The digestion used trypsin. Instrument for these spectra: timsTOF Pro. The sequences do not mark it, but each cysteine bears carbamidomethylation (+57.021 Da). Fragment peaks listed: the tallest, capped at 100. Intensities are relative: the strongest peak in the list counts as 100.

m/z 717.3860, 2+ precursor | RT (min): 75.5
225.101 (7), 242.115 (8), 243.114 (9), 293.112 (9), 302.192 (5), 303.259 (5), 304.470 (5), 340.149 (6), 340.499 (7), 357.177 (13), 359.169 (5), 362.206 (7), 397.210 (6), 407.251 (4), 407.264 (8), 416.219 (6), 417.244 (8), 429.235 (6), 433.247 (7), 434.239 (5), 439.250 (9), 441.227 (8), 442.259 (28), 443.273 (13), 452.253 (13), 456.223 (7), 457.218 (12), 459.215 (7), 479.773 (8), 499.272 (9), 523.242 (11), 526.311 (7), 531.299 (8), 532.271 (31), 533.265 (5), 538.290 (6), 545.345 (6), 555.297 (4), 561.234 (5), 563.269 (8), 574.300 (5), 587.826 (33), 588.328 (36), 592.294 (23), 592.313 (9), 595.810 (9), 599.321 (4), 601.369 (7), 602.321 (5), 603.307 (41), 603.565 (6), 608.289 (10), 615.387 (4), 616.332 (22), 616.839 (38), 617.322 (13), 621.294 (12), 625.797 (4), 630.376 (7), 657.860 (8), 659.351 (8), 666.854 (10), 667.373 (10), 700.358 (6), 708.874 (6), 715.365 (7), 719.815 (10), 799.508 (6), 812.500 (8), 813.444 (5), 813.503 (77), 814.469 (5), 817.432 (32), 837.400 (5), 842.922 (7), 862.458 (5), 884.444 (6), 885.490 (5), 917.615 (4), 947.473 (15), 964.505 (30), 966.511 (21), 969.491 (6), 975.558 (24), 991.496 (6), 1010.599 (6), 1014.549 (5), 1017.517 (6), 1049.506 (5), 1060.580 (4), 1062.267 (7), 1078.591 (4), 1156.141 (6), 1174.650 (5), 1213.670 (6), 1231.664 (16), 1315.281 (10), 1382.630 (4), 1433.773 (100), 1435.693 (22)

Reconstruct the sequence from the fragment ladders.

The precursor ion (m/z 717.3860, charge 2+) has a neutral mass of 1432.757 Da.

y series read C-terminus first; origin at water plus a proton (19.018):
y(n) 417.244: +398.226 = a gap (residues unknown)
y(n) 532.271: +115.027 = D
y(n) 603.307: +71.036 = A
y(n) 817.432: +214.125 = maybe L/I + T; order not shown
y(n) 964.505: +147.073 = F
y(n) 1174.650: +210.145 = maybe L/I + P; order not shown
y(n) 1231.664: +57.014 = G
Last y ion to MH+: 202.10 = tentatively T + T

Here is the b series, read from the N-terminus and starting from a proton (1.007):
b(n) 357.177: +356.170 = a gap (residues unknown)
b(n) 617.322: +260.145 = maybe F + L/I; order not shown
b(n) 1017.517: +400.195 = a gap (residues unknown)
Last b ion to MH+ minus water: 398.24 = a gap (residues unknown)

Joining the ladders at b 357.177 and y 1174.650: 97.06 = P
Joining the ladders at b 357.177 and y 964.505: 113.09 = L/I

Together the steps give [202.10 Da]GPLF[214.125 Da]AD[398.226 Da], with each open stretch written as its mass. Any L could be I.

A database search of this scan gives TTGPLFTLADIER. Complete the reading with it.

202.10: TT, 202.095 by calculation
214.125: TL, 214.132 by calculation
398.226: IER, 398.228 by calculation
Whole peptide: calculated 1432.756 Da, measured 1432.757.

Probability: 0.99
Annotated peaks: y3 +IER at 417.24; y4 +D at 532.27; y5 +A at 603.31; y7 +TL at 817.43; y8 +F at 964.51; y10 +PL at 1174.65; y10 2+ at 587.83; y11 +G at 1231.66; y11 2+ at 616.33; y12 2+ +T at 666.85; b4 at 357.18; b6 +LF at 617.32; b10 at 1017.52; y8-NH3 at 947.47; y9-NH3 at 1060.58; y11-H2O at 1213.67; y12-H2O 2+ at 657.86; b3-H2O at 242.12; b5-H2O at 452.25; b6-H2O at 599.32; b7-H2O at 700.36; b8-H2O at 813.44; parent-NH3 2+ at 708.87; internal-LFT at 362.21; y10 2+ M+1 at 588.33